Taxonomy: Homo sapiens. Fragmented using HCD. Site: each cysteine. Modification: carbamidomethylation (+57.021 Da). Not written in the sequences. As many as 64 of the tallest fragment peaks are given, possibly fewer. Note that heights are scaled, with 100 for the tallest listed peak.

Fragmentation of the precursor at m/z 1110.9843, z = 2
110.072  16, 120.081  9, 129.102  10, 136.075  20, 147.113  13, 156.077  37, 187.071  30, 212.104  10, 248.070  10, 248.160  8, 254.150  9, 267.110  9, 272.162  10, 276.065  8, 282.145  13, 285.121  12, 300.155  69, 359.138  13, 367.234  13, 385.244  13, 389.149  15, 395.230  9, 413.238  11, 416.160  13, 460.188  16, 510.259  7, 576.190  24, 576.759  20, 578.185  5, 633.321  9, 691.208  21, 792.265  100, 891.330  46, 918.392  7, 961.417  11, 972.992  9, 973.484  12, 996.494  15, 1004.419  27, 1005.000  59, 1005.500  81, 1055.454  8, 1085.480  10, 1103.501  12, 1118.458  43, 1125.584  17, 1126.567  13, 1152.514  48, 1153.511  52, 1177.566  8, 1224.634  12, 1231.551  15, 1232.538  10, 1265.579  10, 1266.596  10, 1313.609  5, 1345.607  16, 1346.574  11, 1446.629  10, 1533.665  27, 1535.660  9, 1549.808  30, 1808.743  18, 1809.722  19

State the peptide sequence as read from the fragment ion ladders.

The neutral mass is 2219.954 Da for the 2+ precursor at m/z 1110.9843.

Here is the y series, read from the C-terminus and starting from water plus a proton (19.018):
y1 156.077: +137.059 = H
y2 285.121: +129.044 = E
y3 416.160: +131.039 = M
y4 576.190: +160.030 = C(+57.02)
y5 691.208: +115.018 = D
y6 792.265: +101.057 = T
y7 891.330: +99.065 = V
y8 1004.419: +113.089 = L/I
y9 1118.458: +114.039 = N
y10 1231.551: +113.093 = L/I
y12 1446.629: +215.078 = a gap (could be N + T, or Q + S, in either order)
y13 1533.665: +87.036 = S
Remainder from the last y ion to MH+: 687.30 = an open gap

b series (read from the N-terminus; start 1.007, a proton):
b? 187.071: +186.064 = a gap (could be W, or A + D, or E + G, in either order)
b? 300.155: +113.084 = L/I
b? 413.238: +113.083 = L/I
b? 1103.501: +690.263 = an open gap

b 413.238 plus y 1533.665 differs from the neutral mass plus two protons by 275.07 = a gap (could be C(+57.02) + D, in either order)

That gives {186.064}LL{275.07}S{215.078}LNLVTDCMEH; these steps do not settle the rest. Leu and Ile weigh the same, so both are written L.

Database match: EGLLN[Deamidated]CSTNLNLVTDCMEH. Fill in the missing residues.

EG accounts for the 186.064 gap (calc. 186.064).
N[Deamidated]C[Carbamidomethyl] accounts for the 275.07 gap (calc. 275.058).
TN accounts for the 215.078 gap (calc. 215.091).
Calculated mass 2219.950 Da; observed 2219.954 Da.

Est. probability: 0.99
Peak labels: {"110.072": "H immonium", "156.077": "y1", "187.071": "b2", "248.070": "internal-CS", "267.110": "y2-H2O", "272.162": "a3", "276.065": "internal-N[Deamidated]C", "282.145": "b3-H2O", "285.121": "y2", "300.155": "b3", "385.244": "a4", "389.149": "internal-LN[Deamidated]C", "395.230": "b4-H2O", "413.238": "b4", "416.160": "y3", "510.259": "b5-H2O", "576.190": "y4", "691.208": "y5", "792.265": "y6", "891.330": "y7", "961.417": "y16^2+", "1004.419": "y8", "1085.480": "b10-H2O", "1103.501": "b10", "1118.458": "y9", "1231.551": "y10", "1313.609": "b12-NH3", "1446.629": "y12", "1533.665": "y13", "1808.743": "y15"}